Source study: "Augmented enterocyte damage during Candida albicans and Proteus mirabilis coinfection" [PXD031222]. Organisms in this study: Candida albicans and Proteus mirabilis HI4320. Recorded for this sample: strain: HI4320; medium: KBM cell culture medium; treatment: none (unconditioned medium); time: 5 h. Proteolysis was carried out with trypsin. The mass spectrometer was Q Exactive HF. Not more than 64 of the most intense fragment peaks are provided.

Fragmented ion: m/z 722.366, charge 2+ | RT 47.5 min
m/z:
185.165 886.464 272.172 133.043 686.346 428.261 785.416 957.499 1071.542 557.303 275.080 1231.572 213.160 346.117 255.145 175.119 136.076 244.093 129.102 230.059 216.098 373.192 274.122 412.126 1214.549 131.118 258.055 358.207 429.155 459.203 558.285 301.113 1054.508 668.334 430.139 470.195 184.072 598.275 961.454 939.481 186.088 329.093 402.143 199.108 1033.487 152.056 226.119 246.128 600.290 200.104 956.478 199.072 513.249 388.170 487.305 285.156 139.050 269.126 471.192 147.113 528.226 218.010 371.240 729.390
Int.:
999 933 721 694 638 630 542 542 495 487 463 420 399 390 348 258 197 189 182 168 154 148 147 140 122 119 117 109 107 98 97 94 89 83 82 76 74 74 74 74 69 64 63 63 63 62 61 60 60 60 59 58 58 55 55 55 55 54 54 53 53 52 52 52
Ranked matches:
#1 VLC(cam)NATVEEGVPR, very strong
Modified residues: carbamidomethylation on C3; Chemical formula: C60H102N18O21S; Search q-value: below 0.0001; Protein match: Ribonuclease PH (rph, B4F0W3); Organism: Proteus mirabilis; Residues the ladder does not order: V1-L2
What each peak is: 133.043: C(cam) immonium; 175.119: y1; 185.165: a2; 186.088: int NA; 213.160: b2; 246.128: int LC(cam)-CO; 255.145: y2-NH3; 272.172: y2; 274.122: int LC(cam); 275.080: int C(cam)N; 346.117: int C(cam)NA; 371.240: y3; 373.192: b3; 428.261: y4; 459.203: int LC(cam)NA; 557.303: y5; 668.334: y6-H2O; 686.346: y6; 785.416: y7; 886.464: y8; 939.481: y9-H2O; 957.499: y9; 1054.508: y10-NH3; 1071.542: y10; 1214.549: y11-NH3; 1231.572: y11